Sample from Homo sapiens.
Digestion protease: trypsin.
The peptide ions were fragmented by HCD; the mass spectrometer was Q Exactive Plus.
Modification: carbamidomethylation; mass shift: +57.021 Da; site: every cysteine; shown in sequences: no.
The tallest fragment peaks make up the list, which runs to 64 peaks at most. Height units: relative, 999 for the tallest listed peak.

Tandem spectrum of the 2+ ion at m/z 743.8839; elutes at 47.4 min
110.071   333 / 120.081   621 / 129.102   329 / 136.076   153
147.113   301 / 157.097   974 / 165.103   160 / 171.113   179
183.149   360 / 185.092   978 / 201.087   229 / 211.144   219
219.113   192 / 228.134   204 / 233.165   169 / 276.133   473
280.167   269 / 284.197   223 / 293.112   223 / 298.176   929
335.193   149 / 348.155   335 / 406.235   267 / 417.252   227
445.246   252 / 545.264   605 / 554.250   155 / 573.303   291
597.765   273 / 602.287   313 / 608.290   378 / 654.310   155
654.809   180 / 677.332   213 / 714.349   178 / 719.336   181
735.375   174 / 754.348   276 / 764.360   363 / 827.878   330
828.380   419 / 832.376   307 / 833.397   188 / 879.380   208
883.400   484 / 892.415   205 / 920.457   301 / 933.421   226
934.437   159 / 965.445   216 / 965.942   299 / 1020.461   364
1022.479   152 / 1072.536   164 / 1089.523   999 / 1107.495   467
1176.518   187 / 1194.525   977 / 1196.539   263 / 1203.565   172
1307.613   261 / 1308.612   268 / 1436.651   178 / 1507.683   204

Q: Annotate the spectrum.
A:
mz,ion
1089.523,y9
545.264,y9 2+
764.360,y6
110.071,imm. H
602.287,y10 2+
284.197,b3
677.332,y5
879.380,y7
171.113,b2
735.375,p-NH3 2+
1203.565,y10

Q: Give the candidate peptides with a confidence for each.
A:
  GLLNPLDSPHHMR: 0.99

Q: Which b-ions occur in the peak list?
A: b2 and b3.

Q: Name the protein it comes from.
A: 28S rRNA (uridine-N(3))-methyltransferase (SPOUT1, Q5T280), residues 170 to 182.

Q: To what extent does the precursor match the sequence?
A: theoretical_mz=743.8828; error=+1.5 ppm.